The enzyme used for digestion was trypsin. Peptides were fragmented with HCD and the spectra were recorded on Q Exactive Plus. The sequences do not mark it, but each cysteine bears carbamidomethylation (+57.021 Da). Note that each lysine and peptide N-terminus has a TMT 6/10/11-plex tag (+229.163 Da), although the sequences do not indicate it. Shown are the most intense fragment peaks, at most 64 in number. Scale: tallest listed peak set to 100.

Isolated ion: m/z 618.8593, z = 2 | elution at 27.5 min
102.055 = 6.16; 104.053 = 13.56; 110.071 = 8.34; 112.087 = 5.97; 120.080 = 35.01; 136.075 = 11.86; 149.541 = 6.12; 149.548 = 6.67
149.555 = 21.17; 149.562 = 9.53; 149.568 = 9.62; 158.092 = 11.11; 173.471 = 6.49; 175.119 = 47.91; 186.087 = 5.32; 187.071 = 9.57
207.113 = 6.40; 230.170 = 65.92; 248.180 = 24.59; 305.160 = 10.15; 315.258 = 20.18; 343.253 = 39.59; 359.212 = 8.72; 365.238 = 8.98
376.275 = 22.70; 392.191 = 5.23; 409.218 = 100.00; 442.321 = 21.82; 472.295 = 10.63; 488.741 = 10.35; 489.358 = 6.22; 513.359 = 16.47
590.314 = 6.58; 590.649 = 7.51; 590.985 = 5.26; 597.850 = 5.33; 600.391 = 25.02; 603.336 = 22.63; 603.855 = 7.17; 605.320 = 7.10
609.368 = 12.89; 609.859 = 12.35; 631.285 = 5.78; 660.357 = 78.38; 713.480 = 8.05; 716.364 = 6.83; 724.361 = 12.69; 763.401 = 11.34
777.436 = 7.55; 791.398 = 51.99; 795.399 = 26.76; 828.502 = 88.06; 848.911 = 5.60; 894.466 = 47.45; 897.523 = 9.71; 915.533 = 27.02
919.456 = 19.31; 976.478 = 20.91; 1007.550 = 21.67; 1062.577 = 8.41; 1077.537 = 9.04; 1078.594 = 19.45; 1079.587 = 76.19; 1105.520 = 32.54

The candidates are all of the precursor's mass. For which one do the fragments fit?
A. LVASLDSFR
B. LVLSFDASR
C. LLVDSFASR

(A)
b and y ions that find a matching peak: 12 for A, 5 for B and 3 for C.

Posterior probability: 99%
Assigned peaks: {"409.22": "y3", "828.50": "b6", "230.17": "intact tag", "175.12": "y1", "894.47": "y8", "343.25": "b1", "120.08": "immonium F", "915.53": "b7", "795.40": "y7", "600.39": "b4", "442.32": "b2", "315.26": "a1", "513.36": "b3", "724.36": "y6", "609.86": "prec-H2O++", "158.09": "y1-NH3", "305.16": "y2-NH3", "897.52": "b7-H2O", "713.48": "b5", "112.09": "immonium R-NH3", "392.19": "y3-NH3"}